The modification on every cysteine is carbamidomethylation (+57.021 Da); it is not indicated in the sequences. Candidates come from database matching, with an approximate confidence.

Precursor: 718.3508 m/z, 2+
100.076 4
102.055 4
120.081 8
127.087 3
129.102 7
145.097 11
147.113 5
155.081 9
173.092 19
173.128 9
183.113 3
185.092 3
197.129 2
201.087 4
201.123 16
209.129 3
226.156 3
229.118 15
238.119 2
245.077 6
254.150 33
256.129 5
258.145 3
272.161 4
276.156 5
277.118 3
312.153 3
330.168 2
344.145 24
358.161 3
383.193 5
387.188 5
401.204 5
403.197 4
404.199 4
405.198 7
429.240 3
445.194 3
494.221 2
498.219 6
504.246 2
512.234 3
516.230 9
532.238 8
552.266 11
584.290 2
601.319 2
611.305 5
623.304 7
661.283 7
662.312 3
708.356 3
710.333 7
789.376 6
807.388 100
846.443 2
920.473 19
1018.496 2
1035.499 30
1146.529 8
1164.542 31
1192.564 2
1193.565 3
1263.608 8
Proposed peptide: ATVEDLPSAFEEK
Confidence: 99%
Molecular formula: C63H98N14O24
Matched intensity: 91%
Backbone bonds with an ion: 11 of 12
Protein match: PDZ domain-containing protein GIPC1 (GIPC1, O14908)
Protein's organism: Homo sapiens
Neutral mass: 1434.687 Da
Annotation: 807.388 [y7] | 254.150 [b3-H2O] | 1164.542 [y10] | 1035.499 [y9] | 344.145 [internal VED] | 173.092 [b2] | 920.473 [y8] | 201.123 [internal TV] | 229.118 [internal VE] | 552.266 [y4] | 145.097 [a2] | 173.128 [internal TV-CO] | 155.081 [b2-H2O] | 516.230 [b5] | 532.238 [internal PSAFE] | 1263.608 [y11] | 1146.529 [y10-H2O] | 120.081 [imm F] | 129.102 [y1-H2O] | 661.283 [internal PSAFEE] | 405.198 [y3] | 623.304 [y5] | 710.333 [y6] | 245.077 [internal ED] | 789.376 [y7-H2O] | 498.219 [b5-H2O] | 147.113 [y1] | 383.193 [b4-H2O] | 256.129 [internal PSA] | 387.188 [y3-H2O] | 401.204 [b4] | 276.156 [y2] | 611.305 [b6-H2O] | 272.161 [b3] | 102.055 [imm E] | 404.199 [y7++] | 403.197 [internal PSAF] | 185.092 [internal PS] | 277.118 [internal FE] | 445.194 [internal TVED] | 258.145 [y2-H2O] | 183.113 [internal TV-H2O] | 312.153 [internal TVE-H2O] | 358.161 [internal EDL] | 708.356 [b7-H2O] | 330.168 [internal TVE] | 238.119 [internal PSA-H2O]

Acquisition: Sample organism: Homo sapiens. The sample: run type: fraction series; strain: Hep3B; material: cells; health: hepatocellular carcinoma; method: Q Exactive, data-dependent LC-MS/MS; fraction: fraction 21. The method of fragmentation was HCD.